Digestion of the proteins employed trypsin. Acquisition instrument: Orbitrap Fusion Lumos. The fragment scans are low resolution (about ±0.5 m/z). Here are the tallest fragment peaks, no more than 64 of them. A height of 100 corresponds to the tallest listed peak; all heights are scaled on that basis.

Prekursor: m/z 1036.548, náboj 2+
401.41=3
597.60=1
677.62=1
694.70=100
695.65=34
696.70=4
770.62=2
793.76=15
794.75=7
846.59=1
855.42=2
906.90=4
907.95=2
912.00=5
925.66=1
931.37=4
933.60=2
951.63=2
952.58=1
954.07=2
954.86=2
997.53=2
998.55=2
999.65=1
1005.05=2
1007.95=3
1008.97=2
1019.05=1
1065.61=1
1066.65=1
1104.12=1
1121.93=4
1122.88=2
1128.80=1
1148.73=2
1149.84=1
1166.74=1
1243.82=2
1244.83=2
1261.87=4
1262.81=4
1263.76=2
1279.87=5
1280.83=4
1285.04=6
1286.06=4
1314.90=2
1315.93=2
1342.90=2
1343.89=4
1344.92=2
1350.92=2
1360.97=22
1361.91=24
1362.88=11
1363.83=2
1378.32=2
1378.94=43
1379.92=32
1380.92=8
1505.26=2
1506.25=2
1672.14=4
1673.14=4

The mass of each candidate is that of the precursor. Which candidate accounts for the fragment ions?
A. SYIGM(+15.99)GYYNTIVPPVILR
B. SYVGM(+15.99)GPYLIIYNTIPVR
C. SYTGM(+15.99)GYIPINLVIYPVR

A

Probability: 99%
Marked peaks: y3 (401.41), y6 (694.70), y6+i (695.65), y7 (793.76), y7+i (794.75), y15²⁺ (855.42), y8 (906.90), y8+i (907.95), y9 (1007.95), y9+i (1008.97), y10 (1121.93), y10+i (1122.88), b10-H2O (1148.73), b10-H2O+i (1149.84), b10 (1166.74), b11-H2O (1261.87), b11 (1279.87), b11+i (1280.83), y11 (1285.04), y11+i (1286.06), b12-H2O (1360.97), b12-NH3 (1361.91), b12-NH3+i (1362.88), b12 (1378.94), b12+i (1379.92), y13 (1505.26), y13+i (1506.25), b15 (1672.14), b15+i (1673.14)